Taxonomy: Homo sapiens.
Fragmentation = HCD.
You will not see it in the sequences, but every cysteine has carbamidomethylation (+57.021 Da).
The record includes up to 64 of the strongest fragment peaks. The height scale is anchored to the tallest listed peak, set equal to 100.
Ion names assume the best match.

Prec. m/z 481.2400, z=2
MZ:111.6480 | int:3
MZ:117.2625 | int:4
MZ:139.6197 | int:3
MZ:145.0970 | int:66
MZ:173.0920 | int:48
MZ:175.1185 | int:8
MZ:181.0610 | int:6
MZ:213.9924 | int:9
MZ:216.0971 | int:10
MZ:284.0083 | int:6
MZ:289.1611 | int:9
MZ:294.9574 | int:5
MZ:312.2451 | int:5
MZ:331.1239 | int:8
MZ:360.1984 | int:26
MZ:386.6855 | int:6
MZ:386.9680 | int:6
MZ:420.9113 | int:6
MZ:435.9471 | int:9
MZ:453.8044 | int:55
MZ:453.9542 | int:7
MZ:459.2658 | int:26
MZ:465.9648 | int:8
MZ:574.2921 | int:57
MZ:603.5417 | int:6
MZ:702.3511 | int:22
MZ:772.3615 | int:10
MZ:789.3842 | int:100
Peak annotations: 175.12 y1 +R, 289.16 y2 +N, 360.20 y3 +A, 459.27 y4 +V, 574.29 y5 +D, 702.35 y6 +Q, 789.38 y7 +S, 173.09 b2 +TA, 772.36 y7-NH3, 386.69 y7-NH3++, 145.10 a2, 216.10 internal-SQ, 331.12 internal-SQD
Candidates, best first: {"TASQDVANR": "99%"}
Monoisotopic mass: 960.4625 Da
Backbone bonds with an ion: 7 of 8
Taxon: Homo sapiens